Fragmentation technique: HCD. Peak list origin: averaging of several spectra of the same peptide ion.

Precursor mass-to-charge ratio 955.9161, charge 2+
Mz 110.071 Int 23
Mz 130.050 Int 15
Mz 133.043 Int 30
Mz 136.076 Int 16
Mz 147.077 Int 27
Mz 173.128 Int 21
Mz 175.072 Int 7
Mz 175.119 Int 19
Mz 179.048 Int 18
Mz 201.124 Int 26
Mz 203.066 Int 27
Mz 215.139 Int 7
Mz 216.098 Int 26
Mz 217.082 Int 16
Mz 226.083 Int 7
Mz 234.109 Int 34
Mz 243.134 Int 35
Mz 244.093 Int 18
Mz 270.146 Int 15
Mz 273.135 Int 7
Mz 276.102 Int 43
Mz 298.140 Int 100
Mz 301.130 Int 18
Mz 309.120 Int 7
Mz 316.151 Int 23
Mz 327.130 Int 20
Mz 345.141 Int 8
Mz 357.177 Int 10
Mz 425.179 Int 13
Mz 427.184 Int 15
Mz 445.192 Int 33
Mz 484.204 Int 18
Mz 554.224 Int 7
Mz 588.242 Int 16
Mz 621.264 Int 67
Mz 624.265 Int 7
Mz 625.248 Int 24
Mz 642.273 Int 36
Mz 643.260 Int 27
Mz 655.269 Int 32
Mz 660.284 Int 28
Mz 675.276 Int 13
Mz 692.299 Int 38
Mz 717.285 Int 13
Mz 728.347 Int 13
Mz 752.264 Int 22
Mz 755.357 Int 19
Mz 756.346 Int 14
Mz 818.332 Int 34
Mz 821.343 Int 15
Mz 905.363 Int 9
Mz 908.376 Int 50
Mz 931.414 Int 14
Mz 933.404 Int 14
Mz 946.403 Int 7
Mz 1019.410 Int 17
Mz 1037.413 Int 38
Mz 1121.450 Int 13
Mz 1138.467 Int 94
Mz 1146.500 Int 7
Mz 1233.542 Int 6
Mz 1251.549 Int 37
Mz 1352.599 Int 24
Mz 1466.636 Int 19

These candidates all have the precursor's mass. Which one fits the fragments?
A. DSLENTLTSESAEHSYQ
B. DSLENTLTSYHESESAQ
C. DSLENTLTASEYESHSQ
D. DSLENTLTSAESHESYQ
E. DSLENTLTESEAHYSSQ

Choice E, DSLENTLTESEAHYSSQ. Matched b and y ion counts: 11 for A, 10 for B, 11 for C, 10 for D and 16 for E.

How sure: confident
Ion assignments: 110.071 [Imm-H], 130.050 [y1-NH3+], 136.076 [Imm-Y], 147.077 [y1+], 173.128 [internal SL-CO], 175.072 [a2+], 201.124 [internal SL], 203.066 [b2+], 215.139 [internal TL], 216.098 [y2-H2O+], 217.082 [y2-NH3+], 226.083 [internal EN-H2O], 234.109 [y2+], 243.134 [internal LE], 244.093 [internal EN], 273.135 [internal HY-CO], 298.140 [b3-H2O+], 301.130 [internal HY], 316.151 [b3+], 327.130 [internal ENT-H2O], 345.141 [internal ENT], 357.177 [internal LEN], 425.179 [internal SEAH], 427.184 [b4-H2O+], 445.192 [b4+], 484.204 [y4+], 621.264 [y5+], 642.273 [b6-H2O+], 643.260 [b6-NH3+], 660.284 [b6+], 675.276 [y6-NH3+], 692.299 [y6+], 755.357 [b7-H2O+], 756.346 [b7-NH3+], 821.343 [y7+], 908.376 [y8+], 1019.410 [y9-H2O+], 1037.413 [y9+], 1138.467 [y10+], 1233.542 [y11-H2O+], 1251.549 [y11+], 1352.599 [y12+], 1466.636 [y13+]